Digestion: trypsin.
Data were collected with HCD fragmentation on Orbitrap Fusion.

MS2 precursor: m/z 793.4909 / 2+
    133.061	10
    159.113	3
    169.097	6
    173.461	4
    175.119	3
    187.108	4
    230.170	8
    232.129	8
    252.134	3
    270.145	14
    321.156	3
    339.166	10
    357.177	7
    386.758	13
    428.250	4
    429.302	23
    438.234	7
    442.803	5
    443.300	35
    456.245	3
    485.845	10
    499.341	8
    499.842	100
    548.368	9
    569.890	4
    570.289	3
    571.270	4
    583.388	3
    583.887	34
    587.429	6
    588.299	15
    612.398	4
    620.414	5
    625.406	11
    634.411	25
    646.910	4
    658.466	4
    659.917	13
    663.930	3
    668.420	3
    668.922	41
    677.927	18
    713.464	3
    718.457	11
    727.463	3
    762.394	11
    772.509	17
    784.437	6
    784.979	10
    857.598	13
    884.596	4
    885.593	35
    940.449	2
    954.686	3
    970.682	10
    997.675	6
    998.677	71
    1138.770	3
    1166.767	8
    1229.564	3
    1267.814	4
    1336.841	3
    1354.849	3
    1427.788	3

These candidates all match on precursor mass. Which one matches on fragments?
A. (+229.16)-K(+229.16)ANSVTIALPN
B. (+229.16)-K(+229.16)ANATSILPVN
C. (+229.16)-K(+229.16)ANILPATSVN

C - (+229.16)-K(+229.16)ANILPATSVN. Totals of matched b and y ions: 5 for A, 8 for B and 17 for C.

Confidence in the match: confident, 99%
Ions assigned: {"133.061": "y1", "159.113": "internal SV-CO", "169.097": "internal PA", "187.108": "internal SV", "230.170": "tag ion", "232.129": "y2", "252.134": "internal PAT-H2O", "270.145": "internal PAT", "357.177": "internal PATS", "456.245": "internal PATSV", "499.842": "b5^2", "548.368": "b6^2", "570.289": "y6-H2O", "571.270": "y6-NH3", "583.887": "b7^2", "587.429": "b1", "588.299": "y6", "625.406": "b8-H2O^2", "634.411": "b8^2", "658.466": "b2", "668.922": "b9-H2O^2", "677.927": "b9^2", "718.457": "b10-H2O^2", "727.463": "b10^2", "772.509": "b3", "784.979": "precursor-NH3^2", "857.598": "a4", "885.593": "b4", "970.682": "a5", "998.677": "b5", "1138.770": "a7", "1166.767": "b7", "1267.814": "b8", "1336.841": "b9-H2O", "1354.849": "b9"}